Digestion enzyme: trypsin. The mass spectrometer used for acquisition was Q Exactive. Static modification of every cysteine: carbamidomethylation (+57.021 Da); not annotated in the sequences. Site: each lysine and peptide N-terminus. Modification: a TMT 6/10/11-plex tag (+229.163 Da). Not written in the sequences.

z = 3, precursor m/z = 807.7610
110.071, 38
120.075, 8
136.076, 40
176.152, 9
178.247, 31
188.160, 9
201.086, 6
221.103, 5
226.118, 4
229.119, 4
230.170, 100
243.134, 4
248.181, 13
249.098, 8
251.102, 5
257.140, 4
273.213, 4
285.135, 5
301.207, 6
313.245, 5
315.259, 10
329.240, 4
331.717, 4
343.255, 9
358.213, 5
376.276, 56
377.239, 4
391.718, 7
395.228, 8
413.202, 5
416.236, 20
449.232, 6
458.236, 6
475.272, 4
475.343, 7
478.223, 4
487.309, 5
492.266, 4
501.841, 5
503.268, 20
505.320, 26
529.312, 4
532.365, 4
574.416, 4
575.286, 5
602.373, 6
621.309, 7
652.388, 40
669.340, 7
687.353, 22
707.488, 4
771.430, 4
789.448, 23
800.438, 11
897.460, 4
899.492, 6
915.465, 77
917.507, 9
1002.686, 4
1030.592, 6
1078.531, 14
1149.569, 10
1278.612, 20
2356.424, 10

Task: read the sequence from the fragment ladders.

With m/z 807.7610 and charge 3+, the precursor has a neutral mass of 2420.261 Da.

y ions in order from the C-terminus, measured from water plus a proton (19.018):
y1 376.276: +357.258 = K(+229.16)
y2 505.320: +129.044 = E
y3 652.388: +147.068 = F
y4 789.448: +137.060 = H
y5 917.507: +128.059 = Q
y6 1030.592: +113.085 = L/I
Last y ion to MH+: 1390.68 = an unassigned stretch

For the b series, read from the N-terminus and start from a proton (1.007):
b1 301.207: +300.200 = A with the terminal +229.16
b2 416.236: +115.029 = D
b3 503.268: +87.032 = S
b5 687.353: +184.085 = a mass that would fit P + S
b6 800.438: +113.085 = L/I
b7 915.465: +115.027 = D
b8 1078.531: +163.066 = Y
b9 1149.569: +71.038 = A
b10 1278.612: +129.043 = E

Between the cleavages of b 1278.612 and y 1030.592, by the precursor mass: 113.07 = L/I

That gives ADS<184.085>LDYAELLQHFEK; these steps do not settle the rest. L = Leu or Ile.

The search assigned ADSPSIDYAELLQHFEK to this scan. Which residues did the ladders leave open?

The gap of 184.085 is PS, calculated 184.085.
The peptide's calculated mass is 2420.263 Da.

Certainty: 0.99
Matched peaks: cleaved tag (230.17) | b(7) (915.47) | y(1) (376.28) | y(3) (652.39) | immonium Y (136.08) | immonium H (110.07) | y(2) (505.32) | y(4) (789.45) | b(5) (687.35) | b(3) (503.27) | b(10) (1278.61) | b(2) (416.24) | b(8) (1078.53) | b(6) (800.44) | b(9) (1149.57) | y(5) (917.51) | y(4)++ (395.23) | b(5)-H2O (669.34) | internal AE (201.09) | y(5)-H2O (899.49) | b(1) (301.21) | y(6) (1030.59) | internal HF (285.14) | y(2)-H2O (487.31) | internal PSID (413.20) | a(1) (273.21) | a(3) (475.27) | b(7)-H2O (897.46) | internal ID (229.12) | y(4)-H2O (771.43) | internal EL (243.13) | internal HF-CO (257.14)